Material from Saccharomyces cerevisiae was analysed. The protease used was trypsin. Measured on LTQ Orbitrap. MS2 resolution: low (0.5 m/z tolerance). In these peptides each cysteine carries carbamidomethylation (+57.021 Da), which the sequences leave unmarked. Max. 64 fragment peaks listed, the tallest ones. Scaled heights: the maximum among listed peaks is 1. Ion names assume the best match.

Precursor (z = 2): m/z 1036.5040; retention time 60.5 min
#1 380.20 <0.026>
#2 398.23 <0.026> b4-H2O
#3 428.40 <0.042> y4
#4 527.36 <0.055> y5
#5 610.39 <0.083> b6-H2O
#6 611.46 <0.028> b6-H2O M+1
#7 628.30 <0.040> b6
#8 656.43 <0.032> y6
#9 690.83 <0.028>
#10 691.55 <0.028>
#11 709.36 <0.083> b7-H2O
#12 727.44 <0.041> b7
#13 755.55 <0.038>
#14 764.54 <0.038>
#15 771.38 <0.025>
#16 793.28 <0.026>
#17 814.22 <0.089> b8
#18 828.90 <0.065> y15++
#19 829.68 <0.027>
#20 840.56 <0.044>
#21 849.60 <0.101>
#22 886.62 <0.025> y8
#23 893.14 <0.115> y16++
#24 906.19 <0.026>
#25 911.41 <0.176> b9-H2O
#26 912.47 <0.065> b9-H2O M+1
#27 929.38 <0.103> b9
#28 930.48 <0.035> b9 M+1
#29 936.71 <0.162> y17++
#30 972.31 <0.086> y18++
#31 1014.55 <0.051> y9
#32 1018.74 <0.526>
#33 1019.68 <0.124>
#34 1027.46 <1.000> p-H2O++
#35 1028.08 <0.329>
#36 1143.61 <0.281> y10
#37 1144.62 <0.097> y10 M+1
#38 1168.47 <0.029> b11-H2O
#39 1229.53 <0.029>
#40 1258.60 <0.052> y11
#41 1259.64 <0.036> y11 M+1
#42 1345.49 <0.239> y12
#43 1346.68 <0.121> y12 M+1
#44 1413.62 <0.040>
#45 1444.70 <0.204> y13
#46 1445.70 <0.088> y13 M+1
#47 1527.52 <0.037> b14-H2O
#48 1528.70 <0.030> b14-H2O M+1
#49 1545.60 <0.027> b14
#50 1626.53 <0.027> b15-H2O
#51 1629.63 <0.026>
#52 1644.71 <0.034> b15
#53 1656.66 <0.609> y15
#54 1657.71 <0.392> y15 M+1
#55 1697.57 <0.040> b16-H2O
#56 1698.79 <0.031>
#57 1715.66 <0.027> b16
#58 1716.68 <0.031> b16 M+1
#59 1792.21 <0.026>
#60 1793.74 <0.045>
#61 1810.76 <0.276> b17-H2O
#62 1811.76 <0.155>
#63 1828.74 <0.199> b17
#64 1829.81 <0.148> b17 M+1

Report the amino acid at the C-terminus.
Lysine, i.e. K.

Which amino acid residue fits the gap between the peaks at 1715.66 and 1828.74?
The interval measures 113.08 and matches leucine or isoleucine (L/I), residue mass 113.08.

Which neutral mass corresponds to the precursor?
With 1.00728 as the proton mass, (m/z − 1.00728) × 2 = 2070.993 Da.

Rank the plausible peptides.
EASKPDVSDEQTEEVALPK [99%]

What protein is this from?
Nucleolar protein 12 (NOP12, Q08208), residues 63 to 81.

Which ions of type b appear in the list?
b6, b7, b8, b9, b14, b15, b16 and b17.

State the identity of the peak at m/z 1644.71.
m/z 1644.71 is due to b15, that is, the first 15 residues (EASKPDVSDEQTEEV), charge 1+.

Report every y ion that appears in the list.
y4, y5, y6, y8, y9, y10, y11, y12, y13, y15, y16, y17 and y18.